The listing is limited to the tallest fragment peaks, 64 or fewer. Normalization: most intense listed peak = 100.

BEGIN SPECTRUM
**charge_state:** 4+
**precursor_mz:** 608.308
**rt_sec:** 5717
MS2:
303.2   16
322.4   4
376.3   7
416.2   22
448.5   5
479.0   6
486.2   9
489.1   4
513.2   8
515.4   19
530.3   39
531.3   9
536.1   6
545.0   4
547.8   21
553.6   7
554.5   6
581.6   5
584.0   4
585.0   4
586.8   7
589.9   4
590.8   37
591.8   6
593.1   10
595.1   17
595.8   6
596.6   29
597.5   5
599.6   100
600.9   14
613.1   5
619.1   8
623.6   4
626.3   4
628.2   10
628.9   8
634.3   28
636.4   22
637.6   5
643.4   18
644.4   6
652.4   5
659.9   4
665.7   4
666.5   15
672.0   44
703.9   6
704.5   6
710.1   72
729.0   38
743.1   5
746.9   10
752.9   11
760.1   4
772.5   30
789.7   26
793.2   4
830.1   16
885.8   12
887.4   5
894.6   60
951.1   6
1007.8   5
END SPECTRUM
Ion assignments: 894.6: b14^2+ | 672.0: b10^2+ | 530.3: y4 | 729.0: b11^2+ | 772.5: b12^2+ or y6 | 416.2: y3 | 636.4: b9^2+ | 643.4: y5 | 830.1: b13^2+ | 303.2: y2 | 600.9: b8^2+ | 513.2: y4-17 | 951.1: b15^2+ | 887.4: y7 | 626.3: y5-17
Top hit: [+229.1629]-VETLHDFEAANSDELNLQR
Confidence in the match: confident
Other candidates: none in contention
Modified residues: a TMT 6/10/11-plex tag on the N-terminus
Chemical formula: C101[13C]4H165N28[15N]O37
Order not fixed by the main ion series: V1-E8, Q18-R19

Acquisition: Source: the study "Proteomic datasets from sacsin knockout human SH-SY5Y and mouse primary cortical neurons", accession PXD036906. The biological source of the sample is Mus musculus. The proteins were cleaved with trypsin. The technique used to fragment the peptides was CID. Expect fragment mass errors of up to 0.5 m/z.